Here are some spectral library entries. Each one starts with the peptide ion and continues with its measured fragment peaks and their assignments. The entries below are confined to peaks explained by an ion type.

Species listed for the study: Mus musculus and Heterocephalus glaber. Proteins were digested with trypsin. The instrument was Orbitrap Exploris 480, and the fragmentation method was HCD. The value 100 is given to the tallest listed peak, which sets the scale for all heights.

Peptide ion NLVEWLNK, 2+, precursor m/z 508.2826
200.1396	100 = a(2)
788.4311	55 = y(6)
689.3652	33 = y(5)
560.3213	31 = y(4)
261.1561	31 = y(2)
228.1345	30 = b(2)
374.2402	23 = y(3)
415.2000	19 = VEW internal
129.1023	14 = y(1)-H2O
159.0915	14 = W immonium
671.3530	13 = y(5)-H2O
327.2017	10 = b(3)
229.1187	8 = VE internal
147.1135	7 = y(1)
244.1294	7 = y(2)-NH3
456.2515	7 = b(4)
316.1307	7 = EW internal
528.2830	6 = LVEW internal
201.1224	5 = VE-CO internal
300.1716	5 = WL internal
272.1759	4 = WL-CO internal
543.2916	4 = y(4)-NH3
130.0864	4 = y(1)-NH3
357.2141	3 = y(3)-NH3
298.1205	3 = EW-H2O internal
243.1478	2 = y(2)-H2O
Probability correct: 99%